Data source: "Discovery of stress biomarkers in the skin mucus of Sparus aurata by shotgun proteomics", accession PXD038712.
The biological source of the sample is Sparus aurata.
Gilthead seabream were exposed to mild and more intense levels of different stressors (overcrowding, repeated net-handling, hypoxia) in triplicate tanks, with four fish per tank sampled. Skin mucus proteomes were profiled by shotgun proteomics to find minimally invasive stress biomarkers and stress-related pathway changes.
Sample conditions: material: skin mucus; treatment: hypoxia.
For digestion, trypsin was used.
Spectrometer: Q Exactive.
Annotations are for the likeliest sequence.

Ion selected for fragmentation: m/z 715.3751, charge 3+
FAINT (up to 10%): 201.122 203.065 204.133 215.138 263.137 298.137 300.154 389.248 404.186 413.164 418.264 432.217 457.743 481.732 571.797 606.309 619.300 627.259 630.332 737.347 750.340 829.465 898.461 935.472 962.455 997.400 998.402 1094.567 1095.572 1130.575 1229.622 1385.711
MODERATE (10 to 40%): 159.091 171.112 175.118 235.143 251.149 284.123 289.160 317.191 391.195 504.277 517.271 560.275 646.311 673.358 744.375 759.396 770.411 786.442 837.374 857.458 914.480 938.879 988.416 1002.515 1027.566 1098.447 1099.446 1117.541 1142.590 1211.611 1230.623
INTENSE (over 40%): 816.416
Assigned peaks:
* 175.118 = y1 +R
* 289.160 = y2 +N
* 404.186 = y3 +D
* 517.271 = y4 +L
* 646.311 = y5 +E
* 759.396 = y6 +I
* 816.416 = y7 +G
* 1002.515 = y9 +SV
* 1117.541 = y10 +D
* 1230.623 = y11 +L
* 630.332 = b5
* 744.375 = b6 +N
* 857.458 = b7 +L
* 914.480 = b8 +G
* 457.743 = b8(2+)
* 1027.566 = b9 +L
* 1142.590 = b10 +D
* 571.797 = b10(2+)
* 1229.622 = b11 +S
* 1385.711 = b13 +VG
* 898.461 = y8-NH3
* 1211.611 = b11-H2O
* 606.309 = b11-H2O(2+)
* 829.465 = a7
* 171.112 = internal LG
* 203.065 = internal DS
* 300.154 = internal GIE
Peptide: RPFTQNLGLDSVGIELDNR 99%
Molecular formula: C92H150N28O31 | Monoisotopic mass: 2143.1022 Da | Precursor mass error: +0.6 ppm | Cleavages seen: 14 of 18 | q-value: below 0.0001 | Source protein: Dihydrolipoyl dehydrogenase (DLD, A0A671UEK6) | Precursor neutral mass: 2143.103 Da